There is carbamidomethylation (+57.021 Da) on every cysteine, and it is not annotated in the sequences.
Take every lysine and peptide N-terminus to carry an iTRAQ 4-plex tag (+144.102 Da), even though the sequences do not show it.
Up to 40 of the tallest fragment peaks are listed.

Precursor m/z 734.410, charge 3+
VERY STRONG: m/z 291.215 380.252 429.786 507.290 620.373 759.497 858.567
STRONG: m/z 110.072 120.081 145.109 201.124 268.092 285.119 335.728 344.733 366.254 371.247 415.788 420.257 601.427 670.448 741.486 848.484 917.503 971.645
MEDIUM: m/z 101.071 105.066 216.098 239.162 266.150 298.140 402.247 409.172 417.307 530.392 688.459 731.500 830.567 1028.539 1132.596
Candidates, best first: {"KLASAVLSQS(ph)LDLSEK": "90%", "KLASAVLS(ph)QSLDLSEK": "10%"}
Calculated mass: 2200.2081 Da
Bonds covered: 12 of 15
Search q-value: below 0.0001
Peak labels for the leading candidate: [(101.071, "Imm-Q"), (145.109, "cleaved tag"), (201.124, "internal-LS"), (216.098, "internal-SQ"), (291.215, "y1"), (335.728, "b4-H2O(2+)"), (344.733, "b4(2+)"), (371.247, "b5-H2O(2+)"), (380.252, "b5(2+)"), (402.247, "y2-H2O"), (417.307, "b1"), (420.257, "y2"), (429.786, "b6(2+)"), (507.290, "y3"), (530.392, "b2"), (601.427, "b3"), (620.373, "y4"), (670.448, "b4-H2O"), (688.459, "b4"), (731.500, "a5"), (741.486, "b5-H2O"), (759.497, "b5"), (830.567, "a6"), (848.484, "y6"), (858.567, "b6"), (917.503, "y7-H3PO4"), (971.645, "b7"), (1132.596, "y9-H3PO4")]

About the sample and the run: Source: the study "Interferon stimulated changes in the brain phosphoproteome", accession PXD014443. This one is from Mus musculus. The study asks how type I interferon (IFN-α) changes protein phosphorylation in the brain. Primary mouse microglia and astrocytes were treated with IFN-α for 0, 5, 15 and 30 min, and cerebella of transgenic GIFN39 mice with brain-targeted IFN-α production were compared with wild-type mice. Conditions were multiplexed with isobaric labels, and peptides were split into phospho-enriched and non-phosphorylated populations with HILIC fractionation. Sample conditions: material: primary astrocytes; extract: singly phosphorylated peptides; fraction: 2. The enzyme used for digestion was trypsin. Note that the instrument was Q Exactive.